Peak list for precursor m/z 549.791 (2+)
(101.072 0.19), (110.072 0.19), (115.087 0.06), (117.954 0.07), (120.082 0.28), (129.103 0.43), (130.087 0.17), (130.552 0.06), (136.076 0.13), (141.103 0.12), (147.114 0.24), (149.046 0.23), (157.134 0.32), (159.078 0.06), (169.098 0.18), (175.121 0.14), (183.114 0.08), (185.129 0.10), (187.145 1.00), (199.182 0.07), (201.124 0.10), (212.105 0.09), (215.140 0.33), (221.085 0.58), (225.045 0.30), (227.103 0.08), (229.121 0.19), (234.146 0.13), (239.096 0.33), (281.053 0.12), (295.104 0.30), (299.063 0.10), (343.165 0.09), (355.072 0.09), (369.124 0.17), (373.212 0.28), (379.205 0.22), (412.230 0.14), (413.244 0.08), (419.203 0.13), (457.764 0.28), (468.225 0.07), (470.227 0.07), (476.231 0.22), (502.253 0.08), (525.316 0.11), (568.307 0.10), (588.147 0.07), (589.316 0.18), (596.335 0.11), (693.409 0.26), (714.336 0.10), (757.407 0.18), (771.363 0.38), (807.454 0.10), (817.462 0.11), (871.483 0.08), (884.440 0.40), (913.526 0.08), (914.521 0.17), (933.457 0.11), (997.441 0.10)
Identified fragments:
187.145 → a(2)
129.103 → y(1)-H2O
884.440 → y(8)
771.363 → y(7)
215.140 → b(2)
373.212 → y(3)
147.114 → y(1)
130.087 → y(1)-NH3
714.336 → y(6)
502.253 → y(4)
Best hit: TIIGPDEPEK
Confidence: almost certain, 99%
Mods: none
Theoretical neutral mass: 1097.5605 Da
Backbone bonds with an ion: 6 of 9
Protein: Protein SOV1, mitochondrial (SOV1, Q04748)
Location: 42-51
Likely co-fragmented peptide: LDNPAIGPM(+15.99)R, charge 2, m/z 550.29; its peaks: y(1) 175.121, b(2) 229.121, b(3) 343.165, y(4) 476.231, y(5) 589.316, y(7) 757.407

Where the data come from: The biological source of the sample is Saccharomyces cerevisiae. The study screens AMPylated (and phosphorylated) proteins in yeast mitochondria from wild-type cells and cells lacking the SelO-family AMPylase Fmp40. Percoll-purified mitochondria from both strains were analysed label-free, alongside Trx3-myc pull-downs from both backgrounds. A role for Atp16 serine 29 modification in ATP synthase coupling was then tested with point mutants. Digestion protease: trypsin. Ions fragmented via HCD.